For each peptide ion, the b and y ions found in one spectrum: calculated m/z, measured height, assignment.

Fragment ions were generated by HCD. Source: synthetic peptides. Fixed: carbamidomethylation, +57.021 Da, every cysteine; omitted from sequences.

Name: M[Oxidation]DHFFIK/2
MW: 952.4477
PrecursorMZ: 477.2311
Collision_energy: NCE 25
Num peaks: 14
147.113 100 y1
260.197 25 y2
263.070 24 b2
346.200 52 y5(2+)
347.636 3 b5(2+)
400.129 17 b3
403.713 8 y6(2+)
407.265 23 y3
547.197 22 b4
554.334 35 y4
691.393 46 y5
694.265 86 b5
806.420 19 y6
807.349 92 b6

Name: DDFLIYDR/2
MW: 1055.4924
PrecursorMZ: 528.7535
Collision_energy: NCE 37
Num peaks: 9
175.119 54 y1
231.061 36 b2
290.146 8 y2
378.130 27 b3
453.209 54 y3
491.214 2 b4
566.293 100 y4
679.377 54 y5
826.446 14 y6

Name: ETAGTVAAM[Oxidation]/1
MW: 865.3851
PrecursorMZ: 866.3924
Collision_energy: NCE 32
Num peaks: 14
166.053 99 y1
231.098 13 b2
237.090 100 y2
302.135 16 b3
308.127 80 y3
359.156 10 b4
407.196 36 y4
460.204 33 b5
508.244 6 y5
559.272 22 b6
565.265 7 y6
630.309 19 b7
636.302 6 y7
701.346 6 b8

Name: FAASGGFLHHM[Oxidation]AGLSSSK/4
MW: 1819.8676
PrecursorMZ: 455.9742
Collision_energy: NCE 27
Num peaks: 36
147.113 8 y1
219.113 54 b2
234.145 9 y2
290.150 5 b3
321.177 7 y3
357.506 1 y10(3+)
391.515 2 b11(3+)
395.201 2 y11(3+)
398.697 3 y8(2+)
408.209 21 y4
434.201 4 b13(3+)
444.224 4 y12(3+)
463.231 8 y13(3+)
467.227 11 y9(2+)
482.238 21 y14(3+)
491.225 2 b6
511.249 67 y15(3+)
521.293 7 y5
529.917 3 b16(3+)
534.928 31 y16(3+)
535.756 31 y10(2+)
558.607 7 y17(3+)
578.314 16 y6
592.298 22 y11(2+)
638.293 2 b7
649.352 11 y7
650.798 5 b13(2+)
665.832 10 y12(2+)
694.343 27 y13(2+)
707.340 1 b14(2+)
722.854 100 y14(2+)
766.370 99 y15(2+)
796.387 7 y8
801.888 7 y16(2+)
933.446 9 y9
1070.505 3 y10

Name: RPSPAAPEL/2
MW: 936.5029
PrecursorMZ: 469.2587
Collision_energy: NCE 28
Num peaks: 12
132.102 12 y1
254.161 2 b2
261.145 2 y2
290.664 3 b6(2+)
339.190 5 b7(2+)
341.193 2 b3
358.197 36 y3
403.711 1 b8(2+)
429.234 2 y4
509.283 9 b5
580.320 100 b6
806.416 27 b8

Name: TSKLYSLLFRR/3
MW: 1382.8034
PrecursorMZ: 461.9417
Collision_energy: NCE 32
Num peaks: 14
175.119 12 y1
189.087 6 b2
317.182 2 b3
352.732 1 y5(2+)
396.248 8 y6(2+)
430.266 3 b4
477.780 51 y7(2+)
478.288 33 y3
534.322 100 y8(2+)
591.373 2 y4
598.369 44 y9(2+)
641.885 23 y10(2+)
791.489 2 y6
954.552 1 y7

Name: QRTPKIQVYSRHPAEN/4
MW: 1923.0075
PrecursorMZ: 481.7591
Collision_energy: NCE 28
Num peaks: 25
133.061 39 y1
242.154 1 b6(3+)
262.103 8 y2
306.185 2 b5(2+)
333.140 1 y3
362.727 5 b6(2+)
386.215 3 b3
426.756 3 b7(2+)
430.193 16 y4
438.558 2 y11(3+)
453.261 8 b11(3+)
476.290 6 b8(2+)
487.228 1 y8(2+)
498.948 81 b12(3+)
531.299 10 b13(3+)
536.762 2 y9(2+)
554.978 70 b14(3+)
597.992 100 b15(3+)
600.791 5 y10(2+)
611.362 10 b5
657.333 4 y11(2+)
679.389 11 b11(2+)
724.446 2 b6
747.918 10 b12(2+)
810.385 1 y7

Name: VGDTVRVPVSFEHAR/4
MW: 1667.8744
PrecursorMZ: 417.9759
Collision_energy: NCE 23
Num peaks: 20
157.097 3 b2
192.111 2 y3(2+)
246.156 1 y2
314.674 1 b6(2+)
330.167 3 y5(2+)
373.683 5 y6(2+)
383.215 4 y3
412.735 2 b8(2+)
466.593 7 y12(3+)
471.743 3 y8(2+)
472.240 2 b5
504.935 20 y13(3+)
512.258 5 y4
523.943 100 y14(3+)
628.341 2 b6
648.862 1 y11(2+)
659.326 2 y5
699.386 2 y12(2+)
746.358 5 y6
824.462 1 b8

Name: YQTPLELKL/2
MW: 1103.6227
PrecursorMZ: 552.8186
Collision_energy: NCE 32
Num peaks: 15
132.102 5 y1
260.197 32 y2
292.129 100 b2
356.734 14 y6(2+)
373.281 19 y3
393.177 21 b3
407.258 3 y7(2+)
487.271 1 b8(2+)
502.324 12 y4
615.408 9 y5
712.460 70 y6
732.356 2 b6
813.508 76 y7
845.440 1 b7
941.567 6 y8